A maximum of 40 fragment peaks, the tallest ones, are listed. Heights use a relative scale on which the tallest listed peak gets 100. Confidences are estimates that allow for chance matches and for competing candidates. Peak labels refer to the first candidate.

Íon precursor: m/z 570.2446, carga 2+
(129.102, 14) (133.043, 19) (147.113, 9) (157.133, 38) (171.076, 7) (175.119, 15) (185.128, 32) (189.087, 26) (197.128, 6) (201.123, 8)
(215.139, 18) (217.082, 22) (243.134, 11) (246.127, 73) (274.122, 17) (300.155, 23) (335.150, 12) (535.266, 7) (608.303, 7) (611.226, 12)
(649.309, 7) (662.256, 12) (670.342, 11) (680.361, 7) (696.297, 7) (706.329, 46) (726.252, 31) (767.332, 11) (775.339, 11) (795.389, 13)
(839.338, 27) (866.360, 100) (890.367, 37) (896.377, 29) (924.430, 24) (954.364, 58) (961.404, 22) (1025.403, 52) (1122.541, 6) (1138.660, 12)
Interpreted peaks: y7 (954.364); y8 (1025.403); a2 (157.133); y7-CH4SO (890.367); b2 (185.128); y5 (726.252); y6 (839.338); b3 (300.155); y8-CH4SO (961.404); imm C(cam) (133.043); y1 (175.119); y2 (335.150); y4 (611.226); y5-CH4SO (662.256); y6-CH4SO (775.339)
Top candidate: IADLDM(ox)EC(cam)R isolated at M+1
Confidence: fairly high, 90%
Runners-up: C(cam)LC(cam)GSLNC(cam)R [very low, 10%]
The fragments do not clearly separate these candidates.
Theoretical neutral mass: 1137.4794 Da; Share of listed intensity explained: 45%; Observed mass: 1138.475 Da (M+1 peak); Residues the ladder does not order: M6-E7

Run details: Biological source: Nicotiana benthamiana. Sample conditions: material: leaf nuclear fractions and isolated Cajal bodies; extract: fluorescence-activated sorted nuclei and particles, crosslink reversed; method: label-free, Orbitrap Exploris 480, top20 HCD; pooled peak list. The protease used was trypsin. Processing: isotope clusters collapsed and converted to charge 1; other peaks left as measured.